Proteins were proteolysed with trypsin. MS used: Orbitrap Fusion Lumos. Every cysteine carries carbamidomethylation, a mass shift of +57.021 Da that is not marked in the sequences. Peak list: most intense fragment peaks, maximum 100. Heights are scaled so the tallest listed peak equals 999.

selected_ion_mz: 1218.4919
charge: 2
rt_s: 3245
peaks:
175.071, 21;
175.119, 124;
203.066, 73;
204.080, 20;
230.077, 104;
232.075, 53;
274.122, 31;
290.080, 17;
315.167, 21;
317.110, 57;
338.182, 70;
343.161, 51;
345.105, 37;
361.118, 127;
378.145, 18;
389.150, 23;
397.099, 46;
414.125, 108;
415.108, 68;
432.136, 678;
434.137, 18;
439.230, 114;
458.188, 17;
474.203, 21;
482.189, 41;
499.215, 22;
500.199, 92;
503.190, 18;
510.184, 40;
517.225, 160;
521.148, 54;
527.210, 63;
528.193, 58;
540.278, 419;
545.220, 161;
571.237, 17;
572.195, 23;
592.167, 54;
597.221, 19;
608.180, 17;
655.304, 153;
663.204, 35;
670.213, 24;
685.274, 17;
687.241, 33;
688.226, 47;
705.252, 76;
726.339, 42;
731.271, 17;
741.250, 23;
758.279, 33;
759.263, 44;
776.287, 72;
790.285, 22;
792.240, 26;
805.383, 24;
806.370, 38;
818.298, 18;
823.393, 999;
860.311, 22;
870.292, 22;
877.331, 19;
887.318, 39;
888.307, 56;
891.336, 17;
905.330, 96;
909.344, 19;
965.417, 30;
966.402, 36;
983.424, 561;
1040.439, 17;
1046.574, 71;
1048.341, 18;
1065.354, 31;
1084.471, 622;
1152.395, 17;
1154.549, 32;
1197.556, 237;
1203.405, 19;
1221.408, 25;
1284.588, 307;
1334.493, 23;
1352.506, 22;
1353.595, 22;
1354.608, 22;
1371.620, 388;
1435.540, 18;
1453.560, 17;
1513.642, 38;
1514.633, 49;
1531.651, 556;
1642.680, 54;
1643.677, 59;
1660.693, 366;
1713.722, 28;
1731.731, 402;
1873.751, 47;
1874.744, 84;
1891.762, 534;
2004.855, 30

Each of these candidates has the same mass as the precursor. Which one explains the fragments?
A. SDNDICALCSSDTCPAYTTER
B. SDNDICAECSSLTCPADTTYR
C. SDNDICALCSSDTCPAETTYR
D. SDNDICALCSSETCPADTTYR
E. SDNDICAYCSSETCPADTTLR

B, SDNDICAECSSLTCPADTTYR. Count the b and y ions that match: 11 for A, 28 for B, 14 for C, 21 for D and 11 for E.

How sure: 0.99
Peaks accounted for:
* 823.39 = y7
* 432.14 = b4
* 1084.47 = y9
* 983.42 = y8
* 1531.65 = y13
* 1891.76 = y16
* 540.28 = y4
* 1731.73 = y15
* 1371.62 = y12
* 1660.69 = y14
* 1284.59 = y11
* 1197.56 = y10
* 545.22 = b5
* 517.23 = a5
* 655.30 = y5
* 361.12 = int CAE
* 175.12 = y1
* 439.23 = y3
* 414.13 = b4-H2O
* 230.08 = int DN
* 905.33 = b8
* 1874.74 = y16-NH3
* 705.25 = b6
* 203.07 = b2
* 776.29 = b7
* 338.18 = y2
* 415.11 = b4-NH3
* 527.21 = b5-H2O
* 1643.68 = y14-NH3
* 528.19 = b5-NH3
* 317.11 = b3
* 888.31 = b8-NH3
* 521.15 = int CAEC
* 1642.68 = y14-H2O
* 232.08 = int CA
* 343.16 = int NDI
* 1514.63 = y13-NH3
* 688.23 = b6-NH3
* 1873.75 = y16-H2O
* 759.26 = b7-NH3
* 726.34 = y6
* 887.32 = b8-H2O
* 1513.64 = y13-H2O
* 806.37 = y7-NH3
* 345.11 = int DND
* 966.40 = y8-NH3
* 687.24 = b6-H2O
* 758.28 = b7-H2O
* 274.12 = int IC
* 1065.35 = b9
* 2004.86 = y17
* 965.42 = y8-H2O
* 1713.72 = y15-H2O
* 1221.41 = b11-H2O
* 805.38 = y7-H2O
* 389.15 = int DIC
* 1334.49 = b12-H2O
* 1352.51 = b12
* 474.20 = int ICAE
* 175.07 = a2
* 204.08 = int CA-CO
* 877.33 = a8
* 1435.54 = b13-H2O
* 1048.34 = b9-NH3
* 503.19 = int NDIC
* 1152.40 = b10
* 458.19 = int DNDI
* 1453.56 = b13
* 290.08 = int EC